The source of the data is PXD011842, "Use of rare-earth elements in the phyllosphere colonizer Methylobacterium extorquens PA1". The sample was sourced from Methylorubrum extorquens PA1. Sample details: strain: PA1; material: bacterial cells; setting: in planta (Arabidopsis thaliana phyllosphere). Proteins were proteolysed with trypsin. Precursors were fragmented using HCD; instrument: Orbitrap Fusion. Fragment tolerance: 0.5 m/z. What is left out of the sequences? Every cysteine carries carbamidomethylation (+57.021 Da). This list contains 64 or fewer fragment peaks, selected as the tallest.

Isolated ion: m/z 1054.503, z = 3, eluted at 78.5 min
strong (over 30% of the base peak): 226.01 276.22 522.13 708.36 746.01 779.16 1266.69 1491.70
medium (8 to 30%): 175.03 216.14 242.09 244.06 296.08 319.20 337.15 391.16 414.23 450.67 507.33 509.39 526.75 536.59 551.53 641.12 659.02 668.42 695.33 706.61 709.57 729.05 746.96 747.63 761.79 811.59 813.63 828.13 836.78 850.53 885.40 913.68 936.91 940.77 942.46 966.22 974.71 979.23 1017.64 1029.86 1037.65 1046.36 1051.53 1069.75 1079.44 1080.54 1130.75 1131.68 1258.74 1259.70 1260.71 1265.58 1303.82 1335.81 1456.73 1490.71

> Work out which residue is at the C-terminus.
The residue is arginine (R).

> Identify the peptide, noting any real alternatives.
AQHPPQTASVLQGLNEPQWNDAAWMDTR
Probability: 0.99
Competing matches: none

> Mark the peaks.
175.03 = y(1)+; 276.22 = y(2)+; 319.20 = b(3)-H2O+; 337.15 = b(3)+; 391.16 = y(3)+; 509.39 = b(10)++; 522.13 = y(4)+; 708.36 = y(5)+; 746.01 = y(12)++; 779.16 = y(6)+; 836.78 = b(16)++; 850.53 = y(7)+; 885.40 = b(17)++; 1017.64 = b(10)+; 1079.44 = y(9)+; 1080.54 = y(9)+ M+1; 1130.75 = b(11)+; 1258.74 = b(12)+; 1259.70 = b(12)+ M+1; 1265.58 = y(10)+; 1490.71 = y(12)+

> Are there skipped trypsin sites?
No missed sites.